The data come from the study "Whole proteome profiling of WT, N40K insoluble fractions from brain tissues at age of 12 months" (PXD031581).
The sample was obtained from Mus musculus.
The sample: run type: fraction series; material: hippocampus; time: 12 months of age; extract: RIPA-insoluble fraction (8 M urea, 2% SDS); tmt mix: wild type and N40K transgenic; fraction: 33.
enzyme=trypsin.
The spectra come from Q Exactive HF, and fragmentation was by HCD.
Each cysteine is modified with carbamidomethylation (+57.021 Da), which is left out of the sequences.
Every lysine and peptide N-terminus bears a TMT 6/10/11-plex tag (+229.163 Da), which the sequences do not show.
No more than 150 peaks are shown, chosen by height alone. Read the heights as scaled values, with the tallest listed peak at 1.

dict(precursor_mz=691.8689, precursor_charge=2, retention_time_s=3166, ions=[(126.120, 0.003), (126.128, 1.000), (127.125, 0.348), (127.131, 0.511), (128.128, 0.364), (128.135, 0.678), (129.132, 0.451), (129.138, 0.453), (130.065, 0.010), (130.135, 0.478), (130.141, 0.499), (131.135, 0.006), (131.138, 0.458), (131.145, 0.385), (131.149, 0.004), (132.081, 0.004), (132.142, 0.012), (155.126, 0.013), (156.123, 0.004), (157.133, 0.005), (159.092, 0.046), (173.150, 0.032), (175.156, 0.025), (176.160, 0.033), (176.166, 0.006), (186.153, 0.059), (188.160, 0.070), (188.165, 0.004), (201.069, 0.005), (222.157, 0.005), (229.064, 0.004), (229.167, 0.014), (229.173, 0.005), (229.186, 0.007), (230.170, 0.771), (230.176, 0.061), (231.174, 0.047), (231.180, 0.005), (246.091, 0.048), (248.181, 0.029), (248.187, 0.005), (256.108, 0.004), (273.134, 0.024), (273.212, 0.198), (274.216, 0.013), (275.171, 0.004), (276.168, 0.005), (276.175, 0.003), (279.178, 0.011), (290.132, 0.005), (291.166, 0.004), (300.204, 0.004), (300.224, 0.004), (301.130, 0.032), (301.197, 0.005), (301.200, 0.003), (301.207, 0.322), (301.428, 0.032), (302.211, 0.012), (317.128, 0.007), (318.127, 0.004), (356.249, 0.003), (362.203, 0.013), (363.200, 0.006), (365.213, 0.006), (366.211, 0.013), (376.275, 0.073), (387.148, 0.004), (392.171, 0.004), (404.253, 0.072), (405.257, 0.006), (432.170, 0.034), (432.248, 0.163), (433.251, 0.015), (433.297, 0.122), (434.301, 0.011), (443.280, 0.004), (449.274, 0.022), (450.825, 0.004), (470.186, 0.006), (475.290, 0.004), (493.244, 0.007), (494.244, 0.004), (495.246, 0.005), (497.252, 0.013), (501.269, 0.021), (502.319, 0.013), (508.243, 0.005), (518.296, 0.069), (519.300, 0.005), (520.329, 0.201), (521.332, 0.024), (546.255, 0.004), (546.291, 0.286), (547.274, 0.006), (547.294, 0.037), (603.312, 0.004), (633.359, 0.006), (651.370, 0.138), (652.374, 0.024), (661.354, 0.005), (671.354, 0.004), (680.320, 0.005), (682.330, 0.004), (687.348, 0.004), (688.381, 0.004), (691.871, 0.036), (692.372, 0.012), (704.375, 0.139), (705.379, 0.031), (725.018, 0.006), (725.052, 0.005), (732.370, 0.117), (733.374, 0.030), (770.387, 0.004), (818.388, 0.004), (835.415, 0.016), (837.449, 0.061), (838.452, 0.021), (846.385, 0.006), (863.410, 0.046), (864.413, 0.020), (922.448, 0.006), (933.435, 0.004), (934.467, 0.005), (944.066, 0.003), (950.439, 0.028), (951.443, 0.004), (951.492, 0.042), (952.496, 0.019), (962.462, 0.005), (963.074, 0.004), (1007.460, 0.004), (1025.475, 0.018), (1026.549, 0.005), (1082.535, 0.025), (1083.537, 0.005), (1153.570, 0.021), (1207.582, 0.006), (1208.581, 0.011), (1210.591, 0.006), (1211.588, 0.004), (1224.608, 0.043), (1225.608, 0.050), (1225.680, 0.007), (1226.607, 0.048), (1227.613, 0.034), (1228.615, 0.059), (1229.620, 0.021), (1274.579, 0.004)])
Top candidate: AMNWMSGK
Probability correct: 0.99
Alternatives: nothing close
Mods: only the fixed ones
Molecular formula: C55[13C]8H101N13[15N]2O15S2
Mass error: -1.4 ppm
Backbone bonds with an ion: 7 of 7
Organism: Mus musculus
Observed mass: 1381.723 Da
Order not fixed by the main ion series: none
Assignments:
- tag reporter, 126.120
- tag reporter, 126.128
- tag reporter, 127.125
- tag reporter, 127.131
- tag reporter, 128.128
- tag reporter, 128.135
- tag reporter, 129.132
- tag reporter, 129.138
- tag reporter, 130.135
- tag reporter, 130.141
- tag reporter, 131.135
- tag reporter, 131.138
- tag reporter, 131.145
- tag reporter, 131.149
- imm. W, 159.092
- tag ion, 230.170
- tag ion 13C, 231.174
- int(MN), 246.091
- int(NW-CO), 273.134
- a1, 273.212
- a1 13C, 274.216
- int(WM-CO), 290.132
- int(NW), 301.130
- b1, 301.207
- b1 13C, 302.211
- int(WM), 318.127
- y1, 376.275
- a2, 404.253
- a2 13C, 405.257
- int(MNW), 432.170
- b2, 432.248
- b2 13C, 433.251
- y2, 433.297
- y2 13C, 434.301
- y3-H2O, 502.319
- a3, 518.296
- a3 13C, 519.300
- y3, 520.329
- y3 13C, 521.332
- b3, 546.291
- b3 13C, 547.294
- y4-H2O, 633.359
- y4, 651.370
- y4 13C, 652.374
- p++, 691.871
- p++ 13C, 692.372
- a4, 704.375
- a4 13C, 705.379
- b4, 732.370
- b4 13C, 733.374
- a5, 835.415
- y5, 837.449
- y5 13C, 838.452
- b5-NH3, 846.385
- b5, 863.410
- b5 13C, 864.413
- a6, 922.448
- y6-NH3, 934.467
- b6, 950.439
- b6 13C, 951.443
- y6, 951.492
- y6 13C, 952.496
- b7, 1007.460
- y7, 1082.535
- y7 13C, 1083.537